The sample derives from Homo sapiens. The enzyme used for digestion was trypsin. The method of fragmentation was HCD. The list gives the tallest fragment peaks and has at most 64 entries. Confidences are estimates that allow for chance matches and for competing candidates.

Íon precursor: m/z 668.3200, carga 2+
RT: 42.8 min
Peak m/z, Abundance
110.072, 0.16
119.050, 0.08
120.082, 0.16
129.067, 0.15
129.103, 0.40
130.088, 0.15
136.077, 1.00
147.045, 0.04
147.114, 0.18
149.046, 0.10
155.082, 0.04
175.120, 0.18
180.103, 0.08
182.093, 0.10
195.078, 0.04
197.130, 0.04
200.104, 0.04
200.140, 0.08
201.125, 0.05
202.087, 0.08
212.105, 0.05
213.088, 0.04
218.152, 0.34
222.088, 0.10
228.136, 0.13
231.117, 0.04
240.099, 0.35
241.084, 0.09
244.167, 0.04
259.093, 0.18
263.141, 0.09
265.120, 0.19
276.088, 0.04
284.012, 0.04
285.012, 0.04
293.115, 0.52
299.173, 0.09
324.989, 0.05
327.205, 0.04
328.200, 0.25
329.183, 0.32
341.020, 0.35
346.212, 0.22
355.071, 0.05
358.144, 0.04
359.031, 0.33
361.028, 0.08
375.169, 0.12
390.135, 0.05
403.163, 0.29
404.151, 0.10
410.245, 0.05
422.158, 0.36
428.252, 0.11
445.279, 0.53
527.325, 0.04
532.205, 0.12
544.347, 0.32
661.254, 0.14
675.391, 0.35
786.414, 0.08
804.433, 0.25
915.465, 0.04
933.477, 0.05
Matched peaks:
* 129.10 = y1-H2O
* 130.09 = y1-NH3
* 136.08 = imm. Y
* 147.11 = y1
* 200.10 = int QA
* 200.14 = y2-H2O
* 201.13 = y2-NH3
* 212.11 = a2
* 218.15 = y2
* 222.09 = b2-H2O
* 228.14 = int VQ
* 231.12 = int MV
* 240.10 = b2
* 241.08 = int EE-H2O
* 259.09 = int EE
* 265.12 = int YE-CO
* 293.12 = int YE
* 299.17 = int VQA
* 327.21 = int VVQ
* 328.20 = y3-H2O
* 329.18 = y3-NH3
* 346.21 = y3
* 375.17 = a3
* 390.14 = int EEM
* 403.16 = b3
* 404.15 = int YEE-H2O
* 422.16 = int YEE
* 428.25 = y4-NH3
* 445.28 = y4
* 527.33 = y5-NH3
* 532.21 = b4
* 544.35 = y5
* 661.25 = b5
* 675.39 = y6
* 804.43 = y7
* 915.47 = y8-H2O
* 933.48 = y8
Leading candidate: [-17.0265]-QQYEEMVVQAK
Certainty: 99%
Molecular formula: C58H90N14O20S | Mass error: +5.8 ppm | Backbone bonds with an ion: 9 of 10 | Protein match: TBC1 domain family member 14 (TBC1D14, Q9P2M4) | Location: 336-346 | Measured neutral mass: 1334.625 Da